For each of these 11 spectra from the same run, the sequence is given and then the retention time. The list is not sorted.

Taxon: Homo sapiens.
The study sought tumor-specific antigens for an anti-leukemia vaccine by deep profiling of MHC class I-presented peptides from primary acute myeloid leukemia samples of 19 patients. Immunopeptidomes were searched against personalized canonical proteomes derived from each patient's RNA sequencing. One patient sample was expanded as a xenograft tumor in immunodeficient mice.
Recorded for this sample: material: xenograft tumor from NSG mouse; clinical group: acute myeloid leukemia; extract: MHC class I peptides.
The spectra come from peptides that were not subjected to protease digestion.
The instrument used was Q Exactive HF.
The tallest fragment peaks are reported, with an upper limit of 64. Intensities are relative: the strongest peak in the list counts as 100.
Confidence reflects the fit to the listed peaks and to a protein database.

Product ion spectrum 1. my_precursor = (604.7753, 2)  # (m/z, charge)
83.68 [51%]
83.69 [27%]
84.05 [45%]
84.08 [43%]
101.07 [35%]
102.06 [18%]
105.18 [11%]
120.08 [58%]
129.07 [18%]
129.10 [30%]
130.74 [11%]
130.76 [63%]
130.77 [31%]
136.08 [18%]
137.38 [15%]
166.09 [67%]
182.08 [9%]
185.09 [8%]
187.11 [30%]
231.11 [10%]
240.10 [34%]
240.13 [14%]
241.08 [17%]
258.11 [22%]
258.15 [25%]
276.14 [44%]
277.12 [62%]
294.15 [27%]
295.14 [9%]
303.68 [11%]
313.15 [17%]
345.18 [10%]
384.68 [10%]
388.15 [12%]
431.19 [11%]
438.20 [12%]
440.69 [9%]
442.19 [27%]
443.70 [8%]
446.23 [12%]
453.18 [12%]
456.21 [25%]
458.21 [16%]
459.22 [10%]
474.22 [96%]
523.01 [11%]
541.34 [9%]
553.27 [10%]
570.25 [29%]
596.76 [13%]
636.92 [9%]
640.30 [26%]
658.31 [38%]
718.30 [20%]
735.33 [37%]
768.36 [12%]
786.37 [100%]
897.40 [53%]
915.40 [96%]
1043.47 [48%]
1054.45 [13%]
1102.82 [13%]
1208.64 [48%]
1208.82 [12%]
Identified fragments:
ion	m/z
y1	166.09
y2	294.15
y6	735.33
b2	258.15
b3	345.18
b4	474.22
b6	658.31
b7	786.37
b8	915.40
b8++	458.21
b9	1043.47
y2-H2O	276.14
y2-NH3	277.12
y6-NH3	718.30
b2-H2O	240.13
b4-H2O	456.21
b5-H2O	553.27
b6-H2O	640.30
b7-H2O	768.36
b7-H2O++	384.68
b8-H2O	897.40
a4	446.23
internal PS	185.09
internal QE-H2O	240.10
internal QE	258.11
internal PSQ-H2O	295.14
internal PSQ	313.15
internal EPSQ	442.19
internal PSQEQ	570.25
imm. E-H2O	84.05
imm. K-NH3	84.08
imm. Q	101.07
imm. E	102.06
imm. F	120.08
Hits:
- KESEPSQEQF (near certain, 99%)
RT: 37.6 min

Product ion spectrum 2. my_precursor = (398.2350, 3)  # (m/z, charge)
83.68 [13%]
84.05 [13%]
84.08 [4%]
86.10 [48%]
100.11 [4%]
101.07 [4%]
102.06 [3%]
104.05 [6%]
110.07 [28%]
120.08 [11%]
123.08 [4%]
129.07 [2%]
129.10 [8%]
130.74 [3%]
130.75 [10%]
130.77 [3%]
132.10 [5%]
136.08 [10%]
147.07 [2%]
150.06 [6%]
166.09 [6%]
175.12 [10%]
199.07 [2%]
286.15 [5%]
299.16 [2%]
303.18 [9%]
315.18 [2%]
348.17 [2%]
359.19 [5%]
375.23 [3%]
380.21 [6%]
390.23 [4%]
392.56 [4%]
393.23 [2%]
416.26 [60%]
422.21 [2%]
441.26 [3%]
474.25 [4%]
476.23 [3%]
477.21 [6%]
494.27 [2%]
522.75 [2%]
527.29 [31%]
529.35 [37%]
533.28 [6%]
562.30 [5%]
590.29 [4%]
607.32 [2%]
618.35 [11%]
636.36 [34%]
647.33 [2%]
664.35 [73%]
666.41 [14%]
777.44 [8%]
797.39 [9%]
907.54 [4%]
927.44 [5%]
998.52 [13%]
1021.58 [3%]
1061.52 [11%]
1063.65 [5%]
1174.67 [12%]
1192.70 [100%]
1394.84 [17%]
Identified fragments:
ion	m/z
y1	175.12
y2	303.18
y3	416.26
y4	529.35
y5	666.41
y7	907.54
y8	1063.65
b2	286.15
b4	527.29
b5	664.35
b6	777.44
b5-NH3	647.33
a1	102.06
a5	636.36
precursor-NH3+++	392.56
precursor	1192.70
imm. E-H2O	84.05
imm. L/I	86.10
imm. Q	101.07
imm. H	110.07
Hits:
- ERLQHIIQR (near certain, 99%)
RT: 37.3 min

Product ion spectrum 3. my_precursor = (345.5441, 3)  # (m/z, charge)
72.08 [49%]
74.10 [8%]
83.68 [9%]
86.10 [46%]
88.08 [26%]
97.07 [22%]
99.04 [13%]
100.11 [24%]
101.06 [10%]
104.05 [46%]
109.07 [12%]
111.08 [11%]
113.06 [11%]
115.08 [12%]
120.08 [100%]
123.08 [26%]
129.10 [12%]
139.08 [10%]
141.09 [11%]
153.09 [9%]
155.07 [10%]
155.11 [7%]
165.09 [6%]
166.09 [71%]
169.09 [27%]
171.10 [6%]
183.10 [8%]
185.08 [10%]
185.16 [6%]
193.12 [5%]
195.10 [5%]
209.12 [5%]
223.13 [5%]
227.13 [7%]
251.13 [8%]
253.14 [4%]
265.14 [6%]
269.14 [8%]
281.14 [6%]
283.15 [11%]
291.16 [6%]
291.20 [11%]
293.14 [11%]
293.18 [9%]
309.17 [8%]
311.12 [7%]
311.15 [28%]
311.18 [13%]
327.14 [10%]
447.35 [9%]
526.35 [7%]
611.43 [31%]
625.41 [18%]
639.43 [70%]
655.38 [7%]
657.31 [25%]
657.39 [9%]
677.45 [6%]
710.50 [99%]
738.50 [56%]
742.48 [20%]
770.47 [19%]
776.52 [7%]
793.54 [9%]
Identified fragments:
ion	m/z
y1	166.09
b5	526.35
b6	639.43
b7	738.50
a6	611.43
a7	710.50
imm. V	72.08
imm. L/I	86.10
imm. M	104.05
imm. F	120.08
Hits:
- KRLGALVMF (near certain, 98%)
RT: 91.5 min

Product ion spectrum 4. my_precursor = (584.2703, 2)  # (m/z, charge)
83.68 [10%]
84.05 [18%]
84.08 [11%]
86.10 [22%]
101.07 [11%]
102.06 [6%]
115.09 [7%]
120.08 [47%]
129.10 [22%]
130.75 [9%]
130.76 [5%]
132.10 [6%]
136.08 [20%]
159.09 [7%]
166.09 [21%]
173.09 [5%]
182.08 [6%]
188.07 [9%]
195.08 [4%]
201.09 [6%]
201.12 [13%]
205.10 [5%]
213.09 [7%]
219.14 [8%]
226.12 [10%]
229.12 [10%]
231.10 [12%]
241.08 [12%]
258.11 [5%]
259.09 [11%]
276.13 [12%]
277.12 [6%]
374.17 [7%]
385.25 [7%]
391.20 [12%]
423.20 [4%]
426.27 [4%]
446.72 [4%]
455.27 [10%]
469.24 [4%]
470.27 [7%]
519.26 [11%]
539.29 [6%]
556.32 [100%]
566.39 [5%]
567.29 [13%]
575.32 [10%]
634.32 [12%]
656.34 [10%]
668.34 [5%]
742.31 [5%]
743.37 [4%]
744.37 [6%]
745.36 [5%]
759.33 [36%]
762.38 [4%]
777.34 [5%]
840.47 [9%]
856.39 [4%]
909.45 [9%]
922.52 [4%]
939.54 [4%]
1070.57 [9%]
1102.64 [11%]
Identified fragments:
ion	m/z
y1	166.09
y3	391.20
y5	634.32
y6	762.38
y7	909.45
b2	259.09
b6	777.34
y2-H2O	276.13
y2-NH3	277.12
y3-NH3	374.17
y6-H2O	744.37
y6-NH3	745.36
y7-NH3++	446.72
b2-H2O	241.08
b6-H2O	759.33
b7-H2O	856.39
a1	102.06
a2	231.10
internal QKDP	469.24
internal FQKD	519.26
imm. E-H2O	84.05
imm. K-NH3	84.08
imm. Q	101.07
imm. F	120.08
Hits:
- EEFQKDPQF (near certain, 99%)
RT: 56.9 min

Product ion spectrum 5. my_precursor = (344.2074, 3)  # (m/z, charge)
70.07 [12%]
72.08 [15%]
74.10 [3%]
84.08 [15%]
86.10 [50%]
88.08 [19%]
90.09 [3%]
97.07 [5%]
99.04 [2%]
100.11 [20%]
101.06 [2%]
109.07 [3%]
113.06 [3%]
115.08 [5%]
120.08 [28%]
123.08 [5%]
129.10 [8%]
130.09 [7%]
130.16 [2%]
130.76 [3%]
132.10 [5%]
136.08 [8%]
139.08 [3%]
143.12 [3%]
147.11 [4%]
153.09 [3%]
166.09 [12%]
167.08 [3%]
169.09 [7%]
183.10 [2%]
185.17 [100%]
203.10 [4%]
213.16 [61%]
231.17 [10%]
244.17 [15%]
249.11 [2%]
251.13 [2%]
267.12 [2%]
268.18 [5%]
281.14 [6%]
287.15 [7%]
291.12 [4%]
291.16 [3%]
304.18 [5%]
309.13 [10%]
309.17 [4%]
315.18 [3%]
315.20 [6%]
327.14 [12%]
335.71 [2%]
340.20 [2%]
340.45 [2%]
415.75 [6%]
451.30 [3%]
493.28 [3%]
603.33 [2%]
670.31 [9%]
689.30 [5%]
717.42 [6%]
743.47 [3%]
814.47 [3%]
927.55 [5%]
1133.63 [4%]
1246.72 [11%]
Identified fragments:
ion	m/z
y1	147.11
y2	244.17
y3	315.20
b2	304.18
b5	603.33
y1-H2O	129.10
y1-NH3	130.09
b2-NH3	287.15
imm. P	70.07
imm. K-NH3	84.08
imm. L/I	86.10
imm. F	120.08
Hits:
- FRIEGLAPK (near certain, 99%)
RT: 66.3 min

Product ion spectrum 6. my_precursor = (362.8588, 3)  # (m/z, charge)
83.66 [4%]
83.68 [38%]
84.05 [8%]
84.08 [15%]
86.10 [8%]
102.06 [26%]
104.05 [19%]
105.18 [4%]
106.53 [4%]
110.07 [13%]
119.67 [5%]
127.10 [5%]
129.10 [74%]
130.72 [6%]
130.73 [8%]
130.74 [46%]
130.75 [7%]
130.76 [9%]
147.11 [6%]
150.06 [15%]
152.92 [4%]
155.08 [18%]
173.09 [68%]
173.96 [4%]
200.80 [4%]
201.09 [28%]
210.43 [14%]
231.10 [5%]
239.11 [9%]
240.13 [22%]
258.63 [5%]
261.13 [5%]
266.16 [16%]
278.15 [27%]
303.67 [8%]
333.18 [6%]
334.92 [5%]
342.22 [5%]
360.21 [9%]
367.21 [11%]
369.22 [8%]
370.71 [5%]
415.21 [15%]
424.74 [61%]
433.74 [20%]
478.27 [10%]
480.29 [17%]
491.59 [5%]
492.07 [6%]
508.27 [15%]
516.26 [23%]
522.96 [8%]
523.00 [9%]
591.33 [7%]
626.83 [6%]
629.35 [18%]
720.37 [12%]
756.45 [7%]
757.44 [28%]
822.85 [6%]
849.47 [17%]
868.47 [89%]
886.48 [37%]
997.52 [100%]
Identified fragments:
ion	m/z
y1	150.06
y2	278.15
y3	415.21
y4	516.26
y4++	258.63
y5	629.35
y6	757.44
y7	886.48
y8++	508.27
b2	201.09
y2-NH3	261.13
y6-NH3++	370.71
y7-H2O	868.47
y8-H2O	997.52
a2	173.09
internal TH	239.11
internal HK	266.16
internal THK	367.21
internal KLTH	480.29
imm. E-H2O	84.05
imm. K-NH3	84.08
imm. L/I	86.10
imm. E	102.06
imm. M	104.05
imm. H	110.07
Hits:
- AEEKLTHKM (near certain, 99%)
RT: 21.5 min

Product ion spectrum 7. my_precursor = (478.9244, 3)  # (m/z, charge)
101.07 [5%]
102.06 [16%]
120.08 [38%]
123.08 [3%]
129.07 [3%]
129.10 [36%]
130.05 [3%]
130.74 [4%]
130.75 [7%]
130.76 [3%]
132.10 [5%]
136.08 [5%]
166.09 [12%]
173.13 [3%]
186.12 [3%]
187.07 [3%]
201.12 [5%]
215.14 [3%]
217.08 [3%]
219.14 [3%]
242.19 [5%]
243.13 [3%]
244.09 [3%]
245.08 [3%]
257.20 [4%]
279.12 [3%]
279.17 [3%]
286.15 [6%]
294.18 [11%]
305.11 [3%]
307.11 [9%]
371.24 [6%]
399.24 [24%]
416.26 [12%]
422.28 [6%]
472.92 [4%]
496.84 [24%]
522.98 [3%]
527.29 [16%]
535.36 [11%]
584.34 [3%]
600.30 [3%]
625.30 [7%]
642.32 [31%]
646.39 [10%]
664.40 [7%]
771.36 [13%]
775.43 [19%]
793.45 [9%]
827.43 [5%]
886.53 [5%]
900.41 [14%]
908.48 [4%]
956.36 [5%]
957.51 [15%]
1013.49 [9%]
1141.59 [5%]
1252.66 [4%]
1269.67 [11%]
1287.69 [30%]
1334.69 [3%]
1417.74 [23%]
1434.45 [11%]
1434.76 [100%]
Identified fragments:
ion	m/z
y1	166.09
y2	294.18
y3	422.28
y4	535.36
y5	664.40
y6	793.45
y7	908.48
b2	286.15
b3	399.24
b4	527.29
b5	642.32
b6	771.36
b7	900.41
b8	1013.49
b9	1141.59
b10	1269.67
y5-H2O	646.39
y6-H2O	775.43
b5-NH3	625.30
b10-NH3	1252.66
a3	371.24
precursor-H2O+++	472.92
precursor	1434.76
internal EI-CO	215.14
internal DE-CO	217.08
internal LK	242.19
internal EI	243.13
internal QD	244.09
internal DE	245.08
internal KK	257.20
imm. Q	101.07
imm. E	102.06
imm. F	120.08
Hits:
- REIQDEELKKF (near certain, 99%)
RT: 52.9 min

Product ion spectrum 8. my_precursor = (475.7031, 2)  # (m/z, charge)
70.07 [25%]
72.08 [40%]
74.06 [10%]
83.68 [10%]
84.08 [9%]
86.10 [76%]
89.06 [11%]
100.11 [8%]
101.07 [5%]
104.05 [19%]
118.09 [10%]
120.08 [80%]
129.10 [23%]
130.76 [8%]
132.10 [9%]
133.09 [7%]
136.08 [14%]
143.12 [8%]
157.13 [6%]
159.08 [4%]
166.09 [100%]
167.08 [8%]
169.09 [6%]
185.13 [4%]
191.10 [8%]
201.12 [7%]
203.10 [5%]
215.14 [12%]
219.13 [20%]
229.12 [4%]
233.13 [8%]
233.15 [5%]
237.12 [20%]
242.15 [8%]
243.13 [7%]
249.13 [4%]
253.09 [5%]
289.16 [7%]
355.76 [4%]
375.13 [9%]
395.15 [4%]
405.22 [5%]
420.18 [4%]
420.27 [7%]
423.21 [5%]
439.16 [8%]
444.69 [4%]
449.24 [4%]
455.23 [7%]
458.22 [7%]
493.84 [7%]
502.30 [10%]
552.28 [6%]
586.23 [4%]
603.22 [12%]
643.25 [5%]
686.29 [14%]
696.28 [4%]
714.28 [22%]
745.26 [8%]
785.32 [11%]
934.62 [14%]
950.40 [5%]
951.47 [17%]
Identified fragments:
ion	m/z
y1	166.09
y2	237.12
b4	439.16
b5	586.23
b6	643.25
b7	714.28
b8	785.32
b7-H2O	696.28
a2	159.08
a7	686.29
precursor	950.40
imm. F	120.08
Hits:
- GEHDFGAAF (near certain, 99%)
RT: 67.4 min

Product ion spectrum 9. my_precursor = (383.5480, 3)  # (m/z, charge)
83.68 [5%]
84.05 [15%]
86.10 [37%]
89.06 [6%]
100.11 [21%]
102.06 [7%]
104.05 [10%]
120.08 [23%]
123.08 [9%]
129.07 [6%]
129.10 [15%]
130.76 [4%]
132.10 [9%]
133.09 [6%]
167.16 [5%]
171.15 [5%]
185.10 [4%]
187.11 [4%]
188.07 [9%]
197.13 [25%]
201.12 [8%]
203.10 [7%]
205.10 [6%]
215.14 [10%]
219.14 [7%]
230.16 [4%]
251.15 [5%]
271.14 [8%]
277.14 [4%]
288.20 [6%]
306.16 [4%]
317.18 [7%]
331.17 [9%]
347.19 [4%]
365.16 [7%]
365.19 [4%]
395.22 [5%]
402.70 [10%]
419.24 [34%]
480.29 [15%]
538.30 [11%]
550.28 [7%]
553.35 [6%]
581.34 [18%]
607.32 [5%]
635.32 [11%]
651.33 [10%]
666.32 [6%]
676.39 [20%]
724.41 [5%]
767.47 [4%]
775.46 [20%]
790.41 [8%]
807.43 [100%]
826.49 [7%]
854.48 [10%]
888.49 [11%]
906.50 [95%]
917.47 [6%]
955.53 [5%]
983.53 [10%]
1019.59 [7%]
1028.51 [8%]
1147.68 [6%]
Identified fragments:
ion	m/z
y2	306.16
y3	419.24
y4	550.28
y5	651.33
y6	807.43
y7	906.50
y8	1019.59
y6-NH3	790.41
y6-H2O++	395.22
y7-H2O	888.49
b4-H2O	480.29
b5-H2O	581.34
a1	102.06
a2	215.14
imm. E-H2O	84.05
imm. L/I	86.10
imm. M	104.05
Hits:
- EIVRTMLRM (near certain, 99%)
RT: 74.6 min

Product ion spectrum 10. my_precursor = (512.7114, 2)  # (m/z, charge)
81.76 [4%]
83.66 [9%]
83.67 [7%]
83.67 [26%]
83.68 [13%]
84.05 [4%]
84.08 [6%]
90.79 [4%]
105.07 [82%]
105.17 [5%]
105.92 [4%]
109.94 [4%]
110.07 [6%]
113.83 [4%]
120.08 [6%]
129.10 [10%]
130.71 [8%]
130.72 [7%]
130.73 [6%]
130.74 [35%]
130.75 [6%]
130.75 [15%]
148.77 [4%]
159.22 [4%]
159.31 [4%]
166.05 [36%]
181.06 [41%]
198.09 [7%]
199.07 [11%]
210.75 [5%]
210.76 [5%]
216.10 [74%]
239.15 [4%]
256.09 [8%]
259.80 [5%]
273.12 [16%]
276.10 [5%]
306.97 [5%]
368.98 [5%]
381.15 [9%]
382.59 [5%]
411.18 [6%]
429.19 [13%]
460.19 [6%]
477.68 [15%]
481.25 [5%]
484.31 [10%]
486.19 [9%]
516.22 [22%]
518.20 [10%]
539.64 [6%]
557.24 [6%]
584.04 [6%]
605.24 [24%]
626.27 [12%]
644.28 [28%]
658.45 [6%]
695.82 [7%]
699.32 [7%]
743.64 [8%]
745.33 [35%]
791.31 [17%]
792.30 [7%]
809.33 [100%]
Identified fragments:
ion	m/z
y1	166.05
y3	381.15
y4	518.20
y5	605.24
y7	809.33
b2	216.10
b3	273.12
b6	644.28
y2-H2O	276.10
y7-CH4SO	745.33
y7-H2O	791.31
y7-NH3	792.30
y8-H2O++	460.19
b2-H2O	198.09
b2-NH3	199.07
b3-NH3	256.09
b6-H2O	626.27
internal GFSH	429.19
imm. Q-NH3	84.05
imm. H	110.07
imm. F	120.08
Hits:
- SQGFSHSQM[Oxidation] (near certain, 99%)
RT: 16.9 min

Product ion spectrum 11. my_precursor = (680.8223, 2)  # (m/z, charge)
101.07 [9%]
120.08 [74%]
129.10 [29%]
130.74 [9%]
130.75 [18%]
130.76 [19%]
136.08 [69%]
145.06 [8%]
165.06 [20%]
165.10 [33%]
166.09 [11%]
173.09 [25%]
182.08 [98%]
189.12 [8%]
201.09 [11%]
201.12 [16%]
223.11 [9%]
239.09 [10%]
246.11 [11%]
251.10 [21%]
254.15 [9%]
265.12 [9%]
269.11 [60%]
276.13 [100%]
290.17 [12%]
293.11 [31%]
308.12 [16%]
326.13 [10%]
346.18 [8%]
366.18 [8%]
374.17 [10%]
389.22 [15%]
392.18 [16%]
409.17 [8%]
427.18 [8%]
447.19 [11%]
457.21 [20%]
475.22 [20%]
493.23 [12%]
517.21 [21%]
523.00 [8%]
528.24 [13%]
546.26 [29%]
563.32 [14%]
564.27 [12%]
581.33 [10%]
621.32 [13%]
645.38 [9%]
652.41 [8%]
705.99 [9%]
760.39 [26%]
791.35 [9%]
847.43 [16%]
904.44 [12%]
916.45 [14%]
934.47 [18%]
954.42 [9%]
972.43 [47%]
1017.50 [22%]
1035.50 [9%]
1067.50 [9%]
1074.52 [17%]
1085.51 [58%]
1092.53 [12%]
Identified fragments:
ion	m/z
y1	182.08
y2	269.11
y3	326.13
y4	427.18
y9	972.43
y10	1085.51
b2	276.13
b3	389.22
b5	645.38
b6	760.39
b7	847.43
b8	934.47
b9	1035.50
b10	1092.53
y2-H2O	251.10
y3-H2O	308.12
y4-H2O	409.17
y9-H2O	954.42
y10-H2O	1067.50
b8-H2O	916.45
b9-H2O	1017.50
b10-H2O	1074.52
internal GS	145.06
internal STG	246.11
imm. Q	101.07
imm. F	120.08
imm. Y	136.08
Hits:
- FQIKQDSSTGSY (near certain, 99%)
RT: 50.2 min